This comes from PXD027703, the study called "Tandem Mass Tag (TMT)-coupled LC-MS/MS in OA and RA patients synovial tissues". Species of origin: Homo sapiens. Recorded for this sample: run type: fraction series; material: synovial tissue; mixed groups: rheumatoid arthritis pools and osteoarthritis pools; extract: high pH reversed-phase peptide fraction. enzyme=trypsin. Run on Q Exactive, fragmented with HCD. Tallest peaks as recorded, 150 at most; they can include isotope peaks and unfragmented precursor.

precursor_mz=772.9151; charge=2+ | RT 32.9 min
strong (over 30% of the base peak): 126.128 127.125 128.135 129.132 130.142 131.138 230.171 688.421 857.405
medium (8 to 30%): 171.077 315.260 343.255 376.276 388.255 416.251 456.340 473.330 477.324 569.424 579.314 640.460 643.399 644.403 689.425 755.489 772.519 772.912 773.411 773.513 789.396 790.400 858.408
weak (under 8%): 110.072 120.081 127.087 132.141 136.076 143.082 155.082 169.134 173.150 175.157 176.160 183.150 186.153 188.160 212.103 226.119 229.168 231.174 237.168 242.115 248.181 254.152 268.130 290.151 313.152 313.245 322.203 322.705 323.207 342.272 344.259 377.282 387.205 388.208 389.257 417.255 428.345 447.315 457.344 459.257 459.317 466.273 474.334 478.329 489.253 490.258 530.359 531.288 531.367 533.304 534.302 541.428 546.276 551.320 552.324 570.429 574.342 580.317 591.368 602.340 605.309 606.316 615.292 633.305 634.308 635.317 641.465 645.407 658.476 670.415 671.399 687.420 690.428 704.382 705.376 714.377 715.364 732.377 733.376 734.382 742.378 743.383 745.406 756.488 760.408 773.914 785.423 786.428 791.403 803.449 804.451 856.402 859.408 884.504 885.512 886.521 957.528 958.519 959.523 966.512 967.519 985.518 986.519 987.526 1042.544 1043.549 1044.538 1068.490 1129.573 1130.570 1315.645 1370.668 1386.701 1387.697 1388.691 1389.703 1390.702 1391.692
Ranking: {"(tmt)-WYYDPNTK(tmt)": 0.99}
Modified residues: a TMT 6/10/11-plex tag on the N-terminus and a TMT 6/10/11-plex tag on K8; Calculated monoisotopic mass: 1543.8077 Da; Error: +5.2 ppm; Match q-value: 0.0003; Taxon: Homo sapiens
Peak labels: y1 376.28 | y2 477.32 | y3 591.37 | y4 688.42 | y5 803.45 | y6 966.51 | y7 1129.57 | b1 416.25 | b2 579.31 | b3 742.38 | b4 857.41 | y2-H2O 459.32 | y3-NH3 574.34 | y4-H2O 670.42 | y4-NH3 671.40 | a1 388.26 | a2 551.32 | a3 714.38 | prec^2 772.91 | internal PNT 313.15 | immonium Y 136.08 | intact tag 230.17 | reporter ion 126.13 | reporter ion 127.13 | reporter ion 128.14 | reporter ion 129.13 | reporter ion 130.14 | reporter ion 131.14 | reporter ion 13C 132.14 | intact tag 13C 231.17 | y1 13C 377.28 | a1 13C 389.26 | b1 13C 417.26 | y2 13C 478.33 | a2 13C 552.32 | b2 13C 580.32 | y4 13C 689.43 | y4 13C2 690.43 | b3 13C 743.38 | prec^2 13C 773.41 | prec^2 13C2 773.91 | y5 13C 804.45 | b4 13C 858.41 | b4 13C2 859.41 | y6 13C 967.52 | y7 13C 1130.57